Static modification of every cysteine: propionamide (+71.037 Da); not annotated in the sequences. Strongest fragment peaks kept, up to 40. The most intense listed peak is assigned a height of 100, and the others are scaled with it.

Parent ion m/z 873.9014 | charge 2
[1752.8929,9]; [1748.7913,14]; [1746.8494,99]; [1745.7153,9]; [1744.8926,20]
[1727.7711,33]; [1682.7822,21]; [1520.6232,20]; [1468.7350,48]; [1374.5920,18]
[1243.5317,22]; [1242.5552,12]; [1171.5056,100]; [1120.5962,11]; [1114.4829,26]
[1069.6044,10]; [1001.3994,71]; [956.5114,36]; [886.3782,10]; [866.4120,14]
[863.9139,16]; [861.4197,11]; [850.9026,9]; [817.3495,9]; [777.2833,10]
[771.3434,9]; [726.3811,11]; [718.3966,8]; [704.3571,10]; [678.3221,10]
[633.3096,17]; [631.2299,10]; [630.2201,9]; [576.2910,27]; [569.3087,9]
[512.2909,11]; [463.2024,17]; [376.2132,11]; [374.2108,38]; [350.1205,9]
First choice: LLM[Oxidation]MAGIDDCYTSAR - strong, 95%; LLMM[Oxidation]AGIDDCYTSAR - very weak, 5%
Too few site-determining ions to place the modification firmly.
PTMs: oxidation on M3
Elemental formula: C72H119N19O25S3
Monoisotopic mass: 1745.7787 Da
Intensity explained: 46%
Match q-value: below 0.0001
Protein match: Small ribosomal subunit protein uS5 (RPS2, P15880)
Protein positions: 213-227
Species: Homo sapiens
Fragment ions, assuming the first:
mz,ion
771.3434,y6
886.3782,y7 +D
1001.3994,y8 +D
1114.4829,y9 +I
1171.5056,y10 +G
1242.5552,y11 +A
1520.6232,y13 +M[Oxidation]M
817.3495,y14²⁺ +L
374.2108,b3 +LLM[Oxidation]
576.2910,b5 +MA
633.3096,b6 +G
861.4197,b8 +ID
512.2909,b5-CH4SO
569.3087,b6-CH4SO
350.1205,M[Oxidation]MA internal
463.2024,LM[Oxidation]MA internal

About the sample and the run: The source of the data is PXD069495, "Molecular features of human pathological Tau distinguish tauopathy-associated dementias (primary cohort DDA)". The sample under study is from Homo sapiens. Recorded for this sample: material: cerebral cortex; clinical group: Alzheimer disease; extract: sarkosyl-insoluble fraction. Digestion: trypsin. Instrument = timsTOF Pro.